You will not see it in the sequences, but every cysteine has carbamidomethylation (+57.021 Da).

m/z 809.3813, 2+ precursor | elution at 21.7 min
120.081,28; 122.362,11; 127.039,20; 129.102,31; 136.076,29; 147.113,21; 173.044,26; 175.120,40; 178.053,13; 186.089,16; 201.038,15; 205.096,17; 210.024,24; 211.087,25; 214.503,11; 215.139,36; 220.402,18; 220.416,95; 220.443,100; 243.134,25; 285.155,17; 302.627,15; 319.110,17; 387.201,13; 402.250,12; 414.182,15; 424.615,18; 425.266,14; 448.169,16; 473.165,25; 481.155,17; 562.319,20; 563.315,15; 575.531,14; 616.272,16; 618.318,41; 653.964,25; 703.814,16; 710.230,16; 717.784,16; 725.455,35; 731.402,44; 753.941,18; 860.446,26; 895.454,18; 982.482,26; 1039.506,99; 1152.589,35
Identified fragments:
175.120,y1
425.266,y3
562.319,y4
895.454,y7
982.482,y8
1039.506,y9
1152.589,y10
205.096,b2
448.169,b4-H2O
319.110,int. GTC
120.081,immonium F
Putative IDs: {"FGTCIGSFGEHHLR": "secure, 99%"}
PTMs: only the fixed ones | Chemical formula: C71H104N22O20S | Mass error: -2.3 ppm | Cleavages seen: 8 of 13 | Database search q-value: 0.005 | From protein: Rhoptry-associated protein 1 (PF3D7_1410400, Q8ILZ1) | Observed mass: 1616.748 Da

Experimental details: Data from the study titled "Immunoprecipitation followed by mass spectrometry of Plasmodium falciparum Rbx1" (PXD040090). The biological material was derived from Plasmodium falciparum 3D7. Experimental condition: genotype: episomal PfRbx1-myc expression; treatment: Myc-Trap immunoprecipitation; extract: anti-Myc immunoprecipitate eluate. Proteins were digested with trypsin. How were the spectra acquired? On Q Exactive HF, using HCD.